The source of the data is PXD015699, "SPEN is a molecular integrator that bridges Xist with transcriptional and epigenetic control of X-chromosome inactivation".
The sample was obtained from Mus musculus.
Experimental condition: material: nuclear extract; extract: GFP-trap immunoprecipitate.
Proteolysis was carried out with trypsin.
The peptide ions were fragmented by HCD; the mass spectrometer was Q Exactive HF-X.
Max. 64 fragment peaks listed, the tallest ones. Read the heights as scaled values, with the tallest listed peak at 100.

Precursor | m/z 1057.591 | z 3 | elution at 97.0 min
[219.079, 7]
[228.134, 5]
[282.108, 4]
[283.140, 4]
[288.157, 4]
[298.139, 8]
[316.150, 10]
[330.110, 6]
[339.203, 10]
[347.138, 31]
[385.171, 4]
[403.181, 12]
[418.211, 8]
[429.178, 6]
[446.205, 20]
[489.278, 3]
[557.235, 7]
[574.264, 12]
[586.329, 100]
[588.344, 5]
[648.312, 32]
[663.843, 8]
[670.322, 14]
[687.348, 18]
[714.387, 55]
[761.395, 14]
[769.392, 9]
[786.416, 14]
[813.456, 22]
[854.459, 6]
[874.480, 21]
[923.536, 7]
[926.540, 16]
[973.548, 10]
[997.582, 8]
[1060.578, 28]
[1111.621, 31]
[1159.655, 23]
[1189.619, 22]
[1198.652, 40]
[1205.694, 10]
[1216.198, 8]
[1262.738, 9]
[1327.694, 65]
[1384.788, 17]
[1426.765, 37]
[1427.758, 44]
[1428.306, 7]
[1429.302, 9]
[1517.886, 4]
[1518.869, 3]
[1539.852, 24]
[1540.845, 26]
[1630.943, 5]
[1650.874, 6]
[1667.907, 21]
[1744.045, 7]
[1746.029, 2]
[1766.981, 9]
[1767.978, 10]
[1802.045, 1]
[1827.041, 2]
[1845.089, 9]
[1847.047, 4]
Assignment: (ac)-SSVSPIQIPSRLPLLLTHESVLLPGSTMR
Chance of being right: 99%
Runners-up: -
Modified residues: acetylation on the N-terminus
Calculated mass: 3169.7533 Da
Bond coverage: 13 of 28
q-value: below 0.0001
Protein match: Lon protease homolog 2, peroxisomal (Lonp2, Q9DBN5)
Precursor neutral mass: 3169.751 Da
Order taken from the database: S1-V3, P5-I8, P9-P13, P24-R29
Peaks accounted for:
a3: 288.157
b3-H2O: 298.139
b3: 316.150
PIQ internal: 339.203
b4-H2O: 385.171
b4: 403.181
y6: 648.312
y12++: 663.843
y7: 761.395
b8: 854.459
y8: 874.480
y9: 973.548
y10: 1060.578
y11: 1189.619
b22++: 1205.694
y25++: 1384.788
y26++: 1428.306
b15: 1630.943
b16: 1744.045
y16: 1766.981
y16 13C: 1767.978
b17: 1845.089